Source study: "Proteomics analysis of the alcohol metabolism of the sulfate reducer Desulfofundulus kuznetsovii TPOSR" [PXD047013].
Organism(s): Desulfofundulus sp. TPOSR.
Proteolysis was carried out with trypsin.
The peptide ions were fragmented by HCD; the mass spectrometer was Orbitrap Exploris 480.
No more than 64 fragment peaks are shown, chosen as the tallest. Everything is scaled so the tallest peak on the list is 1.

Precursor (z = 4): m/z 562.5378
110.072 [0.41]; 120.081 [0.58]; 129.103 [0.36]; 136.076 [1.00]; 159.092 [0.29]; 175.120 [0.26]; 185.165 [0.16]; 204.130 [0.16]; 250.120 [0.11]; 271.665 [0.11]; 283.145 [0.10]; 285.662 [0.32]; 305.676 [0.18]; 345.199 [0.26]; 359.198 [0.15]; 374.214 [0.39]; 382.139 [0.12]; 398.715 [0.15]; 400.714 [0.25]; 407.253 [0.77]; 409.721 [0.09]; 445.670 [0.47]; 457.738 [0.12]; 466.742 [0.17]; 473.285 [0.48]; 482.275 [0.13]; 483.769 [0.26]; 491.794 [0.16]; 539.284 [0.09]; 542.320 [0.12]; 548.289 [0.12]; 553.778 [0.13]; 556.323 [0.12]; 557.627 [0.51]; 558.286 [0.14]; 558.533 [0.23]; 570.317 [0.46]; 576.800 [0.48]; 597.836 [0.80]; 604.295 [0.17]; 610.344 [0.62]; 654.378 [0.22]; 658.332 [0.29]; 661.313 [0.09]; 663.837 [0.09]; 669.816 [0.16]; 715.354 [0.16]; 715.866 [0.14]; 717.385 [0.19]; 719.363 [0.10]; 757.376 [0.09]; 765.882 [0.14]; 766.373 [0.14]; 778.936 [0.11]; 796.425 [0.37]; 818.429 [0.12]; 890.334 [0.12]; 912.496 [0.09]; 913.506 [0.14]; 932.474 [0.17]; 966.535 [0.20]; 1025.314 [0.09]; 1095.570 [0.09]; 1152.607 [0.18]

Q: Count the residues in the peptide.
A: Residues: 18.

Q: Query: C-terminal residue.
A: Arginine, symbol R.

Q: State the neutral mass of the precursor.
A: First m/z − 1.00728, then × 4: 2246.122 Da.

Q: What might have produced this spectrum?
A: {"RIHYFTNYGEGLWHVAQR": 0.99}

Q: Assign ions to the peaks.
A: 136.076 -> Y immonium, 407.253 -> b3, 610.344 -> y5, 120.081 -> F immonium, 473.285 -> y4, 576.800 -> y10^2+, 570.317 -> b4, 110.072 -> H immonium, 374.214 -> y3, 796.425 -> y6, 285.662 -> b4^2+, 658.332 -> y11^2+, 159.092 -> W immonium, 483.769 -> y8^2+, 175.120 -> y1, 400.714 -> b6-18^2+, 558.533 -> parent-17^4+ M+1, 966.535 -> y8, 717.385 -> b5, 305.676 -> y5^2+, 466.742 -> b7^2+, 932.474 -> b7, 204.130 -> b3^2+, 669.816 -> b11^2+, 715.354 -> y12^2+, 398.715 -> y6^2+, 359.198 -> b5^2+, 765.882 -> y13^2+, 558.286 -> parent-17^4+, 548.289 -> y9^2+, 542.320 -> a4, 457.738 -> b7-18^2+, 818.429 -> b6, 1095.570 -> y9, 409.721 -> b6^2+, 539.284 -> y9-18^2+

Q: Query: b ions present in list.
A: b3, b4, b5, b6, b7 and b11.

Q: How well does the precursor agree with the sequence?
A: Theory gives m/z 562.5356; the error is then +3.9 ppm.

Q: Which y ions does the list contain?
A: y1, y3, y4, y5, y6, y8, y9, y10, y11, y12 and y13.

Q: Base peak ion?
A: For m/z 136.076, the assignment is Y immonium: the immonium ion of tyrosine.